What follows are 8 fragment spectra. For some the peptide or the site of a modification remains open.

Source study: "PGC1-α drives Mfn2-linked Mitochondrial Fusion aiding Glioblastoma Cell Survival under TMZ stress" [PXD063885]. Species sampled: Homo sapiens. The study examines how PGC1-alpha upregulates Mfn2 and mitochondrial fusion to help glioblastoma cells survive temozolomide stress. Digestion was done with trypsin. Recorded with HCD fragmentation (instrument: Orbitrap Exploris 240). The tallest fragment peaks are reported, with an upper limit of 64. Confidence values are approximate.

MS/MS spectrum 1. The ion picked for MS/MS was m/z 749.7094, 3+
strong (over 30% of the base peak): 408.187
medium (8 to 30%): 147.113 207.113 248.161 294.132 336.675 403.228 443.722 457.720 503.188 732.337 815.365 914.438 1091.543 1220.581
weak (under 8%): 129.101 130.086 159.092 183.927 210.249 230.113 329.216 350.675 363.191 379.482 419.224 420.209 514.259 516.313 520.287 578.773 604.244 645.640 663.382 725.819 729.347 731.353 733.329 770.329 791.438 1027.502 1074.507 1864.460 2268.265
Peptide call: LGEHNIEVLEGNEQFINAAK + a sodium ion in place of a proton (+21.982 Da) (site open) (40%)
Interpreted peaks: 129.101 y1-H2O; 130.086 y1-NH3; 147.113 y1; 403.228 y4; 408.187 b7^2; 457.720 b8^2; 514.259 b9^2; 516.313 y5; 578.773 b10^2; 663.382 y6; 791.438 y7; 815.365 b7; 914.438 b8; 1027.502 b9; 1074.507 y10-NH3; 1091.543 y10; 1220.581 y11

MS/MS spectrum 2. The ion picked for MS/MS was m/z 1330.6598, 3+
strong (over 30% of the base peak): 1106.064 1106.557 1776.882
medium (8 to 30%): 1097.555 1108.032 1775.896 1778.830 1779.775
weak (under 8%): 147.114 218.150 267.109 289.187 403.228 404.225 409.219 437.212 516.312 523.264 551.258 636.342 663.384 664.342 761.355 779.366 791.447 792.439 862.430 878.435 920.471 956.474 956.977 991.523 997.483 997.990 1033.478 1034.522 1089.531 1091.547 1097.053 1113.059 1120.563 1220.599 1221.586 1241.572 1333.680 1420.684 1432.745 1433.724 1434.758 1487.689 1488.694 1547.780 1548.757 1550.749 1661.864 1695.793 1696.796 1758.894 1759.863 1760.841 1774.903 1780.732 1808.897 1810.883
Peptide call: LGEHNIDVLEGNEQFINAAKIITHPNFNGNTLDNDI (90%)
Chemical formula: C174H269N49O59
Explained intensity: 18%
Peptide ends: one end was not made by the enzyme
Interpreted peaks: 409.219 a4; 437.212 b4; 523.264 a5; 551.258 b5; 636.342 a6; 664.342 b6; 761.355 b7-H2O; 779.366 b7; 878.435 b8; 991.523 b9; 997.483 b18^2; 997.990 b18^2 M+1; 1034.522 y19^2; 1091.547 y20^2; 1097.053 b20^2; 1120.563 b10; 1420.684 b13; 1434.758 b26^2; 1547.780 y28-H2O^2; 1695.793 b15; 1696.796 b15 M+1; 1808.897 b16

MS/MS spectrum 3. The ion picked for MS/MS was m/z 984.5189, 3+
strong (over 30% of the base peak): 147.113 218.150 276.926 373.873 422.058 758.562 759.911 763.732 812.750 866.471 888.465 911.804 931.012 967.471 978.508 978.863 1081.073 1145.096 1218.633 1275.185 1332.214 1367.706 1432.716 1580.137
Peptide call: SRIQVRLGEHN(+0.98)IDVLEGNEQFINAAK (30%); SRIQ(+0.98)VRLGEHNIDVLEGNEQFINAAK (15%)
Interpreted peaks for the leading candidate: 147.113 y1; 218.150 y2; 866.471 b15^2; 931.012 b16^2; 978.508 prec-H2O^3; 1081.073 b19^2; 1145.096 b20^2; 1218.633 b21^2; 1367.706 b24^2; 1432.716 y13

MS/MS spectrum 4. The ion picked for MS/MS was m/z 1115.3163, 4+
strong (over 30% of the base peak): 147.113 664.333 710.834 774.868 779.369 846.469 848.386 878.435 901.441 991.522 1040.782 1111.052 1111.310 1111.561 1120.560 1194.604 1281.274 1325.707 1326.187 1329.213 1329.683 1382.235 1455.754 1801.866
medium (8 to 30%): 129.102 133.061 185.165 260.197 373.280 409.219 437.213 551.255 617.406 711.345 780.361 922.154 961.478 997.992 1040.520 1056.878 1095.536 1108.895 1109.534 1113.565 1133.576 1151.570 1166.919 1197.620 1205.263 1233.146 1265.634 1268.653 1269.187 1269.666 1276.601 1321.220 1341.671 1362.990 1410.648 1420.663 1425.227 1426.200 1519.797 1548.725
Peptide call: LGEHNIDVLEGNEQFINAAKIITHPNFNGN(-17.03)TLDNDIMLIK (50%); LGEHNIDVLEGNEQFINAAKIITHPN(-17.03)FNGNTLDNDIMLIK (10%); LGEHNIDVLEGNEQFINAAKIITHPNFN(-17.03)GNTLDNDIMLIK (10%)
Interpreted peaks for the leading candidate: 129.102 y1-H2O; 147.113 y1; 260.197 y2; 373.280 y3; 409.219 a4; 437.213 b4; 551.255 b5; 617.406 y5; 664.333 b6; 710.834 b13^2; 774.868 b14^2; 779.369 b7; 846.469 y7; 848.386 b15^2; 878.435 b8; 901.441 y16^2; 991.522 b9; 1040.520 y37^4; 1111.052 prec-NH3^4; 1111.310 prec-NH3^4 M+1; 1111.561 prec-NH3^4 M+2; 1113.565 y30^3; 1120.560 b10; 1133.576 y20^2; 1197.620 y21^2; 1233.146 y22^2; 1265.634 y34^3; 1268.653 y23^2; 1281.274 b35^3; 1325.707 y24^2; 1329.683 y12; 1382.235 y25^2; 1420.663 b13; 1426.200 b26-NH3^2; 1455.754 y26^2; 1519.797 y27^2; 1548.725 b14; 1801.866 y16

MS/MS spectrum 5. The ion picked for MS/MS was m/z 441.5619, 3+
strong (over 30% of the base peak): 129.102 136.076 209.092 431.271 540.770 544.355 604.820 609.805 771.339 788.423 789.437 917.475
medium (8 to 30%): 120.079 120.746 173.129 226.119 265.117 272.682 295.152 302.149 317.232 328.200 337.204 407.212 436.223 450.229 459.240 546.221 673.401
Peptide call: NKYEDEINK(+14.02)R (50%); NKYEDEINKR(+14.02) (40%)
Interpreted peaks for the leading candidate: 136.076 imm Y; 226.119 b2-NH3; 272.682 y4^2; 317.232 y2; 328.200 y5-H2O^2; 337.204 y5^2; 431.271 y3; 450.229 y7-H2O^2; 459.240 y7^2; 540.770 y8^2; 544.355 y4; 604.820 y9^2; 673.401 y5; 788.423 y6; 917.475 y7

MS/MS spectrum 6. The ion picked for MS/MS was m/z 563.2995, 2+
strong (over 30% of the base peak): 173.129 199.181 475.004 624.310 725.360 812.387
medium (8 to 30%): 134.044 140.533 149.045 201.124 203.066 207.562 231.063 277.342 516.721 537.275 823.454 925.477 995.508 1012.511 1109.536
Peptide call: ISISTSGGSFR(+14.02) (85%)
Chemical formula: C48H80N14O17
Explained intensity: 57%
Interpreted peaks: 173.129 a2; 201.124 b2; 537.275 y5; 624.310 y6; 725.360 y7; 812.387 y8; 925.477 y9; 1012.511 y10

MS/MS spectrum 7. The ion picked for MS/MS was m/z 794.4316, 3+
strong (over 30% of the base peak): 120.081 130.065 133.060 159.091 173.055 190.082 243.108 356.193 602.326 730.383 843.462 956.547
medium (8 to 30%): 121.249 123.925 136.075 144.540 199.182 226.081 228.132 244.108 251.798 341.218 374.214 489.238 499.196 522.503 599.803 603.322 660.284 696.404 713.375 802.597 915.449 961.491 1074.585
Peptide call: NQILNLTTDNANILLQIDNAR(+14.02) (35%)
Interpreted peaks: 226.081 b2-NH3; 228.132 internal LN; 243.108 b2; 341.218 internal ILN; 356.193 b3; 374.214 y3; 489.238 y4; 602.326 y5; 696.404 b6; 730.383 y6; 843.462 y7; 956.547 y8

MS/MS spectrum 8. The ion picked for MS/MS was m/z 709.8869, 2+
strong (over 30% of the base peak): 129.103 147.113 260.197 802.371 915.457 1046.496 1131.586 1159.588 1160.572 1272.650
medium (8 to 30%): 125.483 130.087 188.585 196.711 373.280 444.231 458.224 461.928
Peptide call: (+27.99)-RTAAENEFVLLK (25%)
Interpreted peaks: 129.103 y1-H2O; 130.087 y1-NH3; 147.113 y1; 260.197 y2; 373.280 y3; 1046.496 b9; 1131.586 a10; 1159.588 b10; 1272.650 b11